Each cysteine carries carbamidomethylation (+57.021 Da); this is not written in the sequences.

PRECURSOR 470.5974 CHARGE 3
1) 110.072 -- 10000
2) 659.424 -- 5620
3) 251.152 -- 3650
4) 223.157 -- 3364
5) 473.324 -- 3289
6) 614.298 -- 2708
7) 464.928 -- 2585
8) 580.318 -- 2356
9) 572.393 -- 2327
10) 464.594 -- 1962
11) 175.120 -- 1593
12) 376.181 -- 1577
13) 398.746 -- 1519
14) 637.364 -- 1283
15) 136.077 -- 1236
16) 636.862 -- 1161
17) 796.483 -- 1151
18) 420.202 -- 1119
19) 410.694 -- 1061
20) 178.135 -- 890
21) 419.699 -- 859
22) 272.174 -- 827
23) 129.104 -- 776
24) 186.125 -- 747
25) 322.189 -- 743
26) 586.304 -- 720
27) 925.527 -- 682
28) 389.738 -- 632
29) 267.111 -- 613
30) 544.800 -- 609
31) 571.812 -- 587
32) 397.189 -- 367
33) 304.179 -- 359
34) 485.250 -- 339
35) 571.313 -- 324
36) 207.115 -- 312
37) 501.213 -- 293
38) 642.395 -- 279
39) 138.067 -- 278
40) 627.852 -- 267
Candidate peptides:
1. HLAYEHSVGKLR, high
PTMs: none | Elemental formula: C63H100N20O17 | Theoretical neutral mass: 1408.7575 Da | Mass error: +9.1 ppm | Intensity explained: 92% | Source protein: Perilipin-5 (PLIN5, Q00G26) | Position in protein: 210-221 | Species: Homo sapiens | Order taken from the database: G9-L11
Assignments:
1) 110.072 -- 10000 [H immonium]
2) 659.424 -- 5620 [y_6]
3) 251.152 -- 3650 [b_2]
4) 223.157 -- 3364 [a_2]
5) 473.324 -- 3289 [y_4]
6) 614.298 -- 2708 [b_5]
7) 464.928 -- 2585 [parent-H2O+++ isotope]
8) 580.318 -- 2356 [y_10++]
9) 572.393 -- 2327 [y_5]
10) 464.594 -- 1962 [parent-H2O+++]
11) 175.120 -- 1593 [y_1]
12) 376.181 -- 1577 [b_6++]
13) 398.746 -- 1519 [y_7++]
14) 637.364 -- 1283 [y_11++ isotope]
15) 136.077 -- 1236 [Y immonium]
16) 636.862 -- 1161 [y_11++]
17) 796.483 -- 1151 [y_7]
18) 420.202 -- 1119 [unknown]
19) 410.694 -- 1061 [b_7-H2O++]
20) 178.135 -- 890 [unknown]
21) 419.699 -- 859 [b_7++]
22) 272.174 -- 827 [unknown]
23) 129.104 -- 776 [unknown]
24) 186.125 -- 747 [internal GK]
25) 322.189 -- 743 [b_3]
26) 586.304 -- 720 [a_5]
27) 925.527 -- 682 [y_8]
28) 389.738 -- 632 [y_7-H2O++]
29) 267.111 -- 613 [internal EH]
30) 544.800 -- 609 [y_9++]
31) 571.812 -- 587 [unknown]
32) 397.189 -- 367 [unknown]
33) 304.179 -- 359 [b_3-H2O]
34) 485.250 -- 339 [b_4]
35) 571.313 -- 324 [y_10-H2O++]
36) 207.115 -- 312 [unknown]
37) 501.213 -- 293 [internal AYEH]
38) 642.395 -- 279 [y_6-NH3]
39) 138.067 -- 278 [unknown]
40) 627.852 -- 267 [y_11-H2O++]

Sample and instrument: Species: Homo sapiens. The proteins were cleaved with trypsin. For these spectra the fragmentation method was HCD.